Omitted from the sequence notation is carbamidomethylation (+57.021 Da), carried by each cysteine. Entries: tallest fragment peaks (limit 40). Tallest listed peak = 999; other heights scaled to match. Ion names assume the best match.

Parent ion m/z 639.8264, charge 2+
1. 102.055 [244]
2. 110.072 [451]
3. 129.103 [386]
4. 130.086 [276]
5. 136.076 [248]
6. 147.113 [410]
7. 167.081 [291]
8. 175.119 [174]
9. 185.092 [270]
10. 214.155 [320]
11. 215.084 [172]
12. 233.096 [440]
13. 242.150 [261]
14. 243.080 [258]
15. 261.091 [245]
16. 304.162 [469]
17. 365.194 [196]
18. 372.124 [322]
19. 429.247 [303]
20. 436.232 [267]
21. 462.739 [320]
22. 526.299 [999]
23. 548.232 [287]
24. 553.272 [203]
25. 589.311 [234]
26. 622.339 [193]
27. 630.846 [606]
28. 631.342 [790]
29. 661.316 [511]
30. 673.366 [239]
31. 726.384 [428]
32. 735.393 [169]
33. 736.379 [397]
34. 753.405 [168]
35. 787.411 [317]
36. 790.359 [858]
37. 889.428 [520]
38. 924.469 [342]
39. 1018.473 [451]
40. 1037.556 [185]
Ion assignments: y1 +K at 147.113 | y6 at 726.384 | b5 at 553.272 | y1-H2O at 129.103 | y1-NH3 at 130.086 | imm(H) at 110.072 | imm(Y) at 136.076
Peptide candidates:
1) SQSHLPYFTAK: about even
Observed mass: 1277.638 Da
Likely interfering peptide: EMEVELEDER, charge 2, m/z 639.78; its peaks: y1 at 175.119 | b2 at 261.091 | y2 at 304.162 | y4 at 548.232 | y5 at 661.316 | y6 at 790.359 | y7 at 889.428 | y8 at 1018.473

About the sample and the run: Sample details: organism: Gallus gallus; fraction: high-pH fraction 7. Proteins were cut into peptides with trypsin. Instrument: Q Exactive (fragmentation by HCD).